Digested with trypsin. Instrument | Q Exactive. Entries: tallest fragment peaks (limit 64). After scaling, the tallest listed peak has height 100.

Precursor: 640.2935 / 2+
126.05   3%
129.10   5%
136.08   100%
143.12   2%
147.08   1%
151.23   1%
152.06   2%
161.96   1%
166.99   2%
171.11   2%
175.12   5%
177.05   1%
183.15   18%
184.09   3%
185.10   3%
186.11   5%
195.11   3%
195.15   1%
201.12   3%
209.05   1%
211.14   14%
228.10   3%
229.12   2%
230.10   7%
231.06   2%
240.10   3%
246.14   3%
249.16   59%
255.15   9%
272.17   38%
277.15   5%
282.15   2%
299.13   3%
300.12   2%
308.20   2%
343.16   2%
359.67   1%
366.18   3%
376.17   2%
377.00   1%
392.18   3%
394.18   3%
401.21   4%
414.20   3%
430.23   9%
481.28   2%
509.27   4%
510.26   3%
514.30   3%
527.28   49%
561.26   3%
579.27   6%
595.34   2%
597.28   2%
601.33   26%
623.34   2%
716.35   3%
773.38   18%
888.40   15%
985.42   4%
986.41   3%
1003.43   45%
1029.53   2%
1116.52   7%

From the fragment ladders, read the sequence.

The precursor at m/z 640.2935 with charge 2+ has a neutral mass of 1278.572 Da.

The y ions, taken from the C-terminus, build up from water plus a proton (19.018):
y1 175.12: +156.10 = R
y2 272.17: +97.05 = P
y3 401.21: +129.04 = E
y4 514.30: +113.09 = L/I
y5 601.33: +87.03 = S
y6 716.35: +115.02 = D
y7 773.38: +57.03 = G
y8 888.40: +115.02 = D
y9 1003.43: +115.03 = D
y10 1116.52: +113.09 = L/I
From the final y ion to the full peptide (MH+): 163.06 = Y

b series from the N-terminal end, starting value H+ (1.007):
b2 277.15: +276.14 = tentatively L/I + Y, order unknown
b3 392.18: +115.03 = D

matched_peptide = YLDDGDSIEPR; calculated_mass = 1278.573 Da. Telling L from I takes more than these masses.

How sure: very high
Peaks accounted for: immonium Y (136.08) | y(1) (175.12) | internal SI (201.12) | internal LD (229.12) | internal DD (231.06) | a(2) (249.16) | y(2)-17 (255.15) | y(2) (272.17) | b(2) (277.15) | b(3) (392.18) | y(3) (401.21) | y(4) (514.30) | y(5) (601.33) | y(6) (716.35) | y(7) (773.38) | y(8) (888.40) | y(9)-18 (985.42) | y(9)-17 (986.41) | y(9) (1003.43) | y(10) (1116.52)